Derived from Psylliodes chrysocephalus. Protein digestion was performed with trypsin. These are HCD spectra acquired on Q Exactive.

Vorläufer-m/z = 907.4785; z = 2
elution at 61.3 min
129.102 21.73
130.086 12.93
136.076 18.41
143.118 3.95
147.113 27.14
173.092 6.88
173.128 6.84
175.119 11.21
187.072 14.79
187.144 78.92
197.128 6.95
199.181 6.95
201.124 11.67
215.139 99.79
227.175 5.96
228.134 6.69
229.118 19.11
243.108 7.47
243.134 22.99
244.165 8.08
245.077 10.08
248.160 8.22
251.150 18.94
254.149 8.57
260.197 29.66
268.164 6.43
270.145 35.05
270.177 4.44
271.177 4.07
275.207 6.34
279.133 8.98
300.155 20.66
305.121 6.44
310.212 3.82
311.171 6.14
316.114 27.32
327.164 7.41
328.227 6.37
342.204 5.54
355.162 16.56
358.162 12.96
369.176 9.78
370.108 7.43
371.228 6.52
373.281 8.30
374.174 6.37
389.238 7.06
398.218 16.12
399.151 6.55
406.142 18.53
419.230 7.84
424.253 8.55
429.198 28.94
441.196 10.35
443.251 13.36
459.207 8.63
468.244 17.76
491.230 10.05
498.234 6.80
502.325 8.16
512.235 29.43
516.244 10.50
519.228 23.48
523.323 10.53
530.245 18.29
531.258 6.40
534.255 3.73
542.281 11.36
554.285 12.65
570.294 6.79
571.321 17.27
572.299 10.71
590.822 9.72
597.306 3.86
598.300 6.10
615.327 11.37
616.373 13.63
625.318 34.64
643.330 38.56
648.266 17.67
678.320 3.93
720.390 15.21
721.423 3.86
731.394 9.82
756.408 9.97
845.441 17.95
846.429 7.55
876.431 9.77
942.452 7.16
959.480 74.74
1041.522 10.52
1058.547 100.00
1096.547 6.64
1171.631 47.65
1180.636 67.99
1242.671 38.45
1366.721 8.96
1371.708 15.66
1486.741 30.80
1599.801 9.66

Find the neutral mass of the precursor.
From (m/z − 1.00728) × 2 we get 1812.942 Da.

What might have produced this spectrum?
TLIDEAIVNNDNELIK
Probability: 99%

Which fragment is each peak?
  147.113 y_1 +K
  260.197 y_2 +I
  373.281 y_3 +L
  502.325 y_4 +E
  616.373 y_5 +N
  731.394 y_6 +D
  845.441 y_7 +N
  959.480 y_8 +N
  1058.547 y_9 +V
  1171.631 y_10 +I
  1242.671 y_11 +A
  1371.708 y_12 +E
  1486.741 y_13 +D
  215.139 b_2 +TL
  328.227 b_3 +I
  443.251 b_4 +D
  572.299 b_5 +E
  643.330 b_6 +A
  756.408 b_7 +I
  129.102 y_1-H2O
  130.086 y_1-NH3
  942.452 y_8-NH3
  1041.522 y_9-NH3
  197.128 b_2-H2O
  310.212 b_3-H2O
  554.285 b_5-H2O
  625.318 b_6-H2O
  187.144 a_2
  199.181 internal-LI-CO
  201.124 internal-ID-CO
  227.175 internal-LI
  229.118 internal-ID
  243.134 internal-EL
  245.077 internal-DE
  316.114 internal-DEA
  342.204 internal-LID
  358.162 internal-IDE
  429.198 internal-IDEA
Looks chimeric with: EGLFSVPAYQAFIDKK (2+, m/z 906.98): b_2 187.072, y_2 275.207, b_3 300.155, b_5 534.255, y_6 721.423, y_10 1180.636